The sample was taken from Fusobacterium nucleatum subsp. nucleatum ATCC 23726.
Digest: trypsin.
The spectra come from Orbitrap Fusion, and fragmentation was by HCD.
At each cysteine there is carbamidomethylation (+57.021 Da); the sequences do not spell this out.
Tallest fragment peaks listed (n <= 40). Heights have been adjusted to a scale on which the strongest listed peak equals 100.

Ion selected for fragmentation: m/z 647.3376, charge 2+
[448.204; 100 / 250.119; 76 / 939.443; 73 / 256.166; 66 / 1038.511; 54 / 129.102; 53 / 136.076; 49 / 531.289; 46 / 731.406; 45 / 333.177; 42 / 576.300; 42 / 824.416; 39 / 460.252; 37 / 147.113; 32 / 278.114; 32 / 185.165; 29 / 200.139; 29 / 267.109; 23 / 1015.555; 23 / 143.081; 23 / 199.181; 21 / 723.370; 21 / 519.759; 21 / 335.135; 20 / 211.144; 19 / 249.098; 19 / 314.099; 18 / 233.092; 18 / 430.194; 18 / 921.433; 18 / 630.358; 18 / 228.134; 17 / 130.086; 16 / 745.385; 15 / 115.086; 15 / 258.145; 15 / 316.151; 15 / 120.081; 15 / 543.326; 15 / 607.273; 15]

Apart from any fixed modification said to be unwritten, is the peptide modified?
Yes, it carries deamidation on N9.

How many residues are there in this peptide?
Peptide length = 12 residues.

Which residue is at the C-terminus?
Lysine, i.e. K.

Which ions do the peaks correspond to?
147.113 y1 | 333.177 y3 | 448.204 y4 | 576.300 y5 | 723.370 y6 | 824.416 y7 | 939.443 y8 | 1038.511 y9 | 519.759 y9^2 | 143.081 b2 | 256.166 b3 | 129.102 y1-18 | 130.086 y1-17 | 258.145 y2-18 | 316.151 y3-17 | 430.194 y4-18 | 921.433 y8-18 | 115.086 a2 | 120.081 immonium F

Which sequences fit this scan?
AAIVDTFKN[Deamidated]GEK - confident

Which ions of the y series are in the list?
y1, y3, y4, y5, y6, y7, y8 and y9.

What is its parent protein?
MORN repeat protein (HMPREF0397_0885, D5RCF0), residues 64 to 75.

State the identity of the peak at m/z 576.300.
m/z: 576.300 | Ion: y5 | Description: the last 5 residues (KNGEK), charge 1+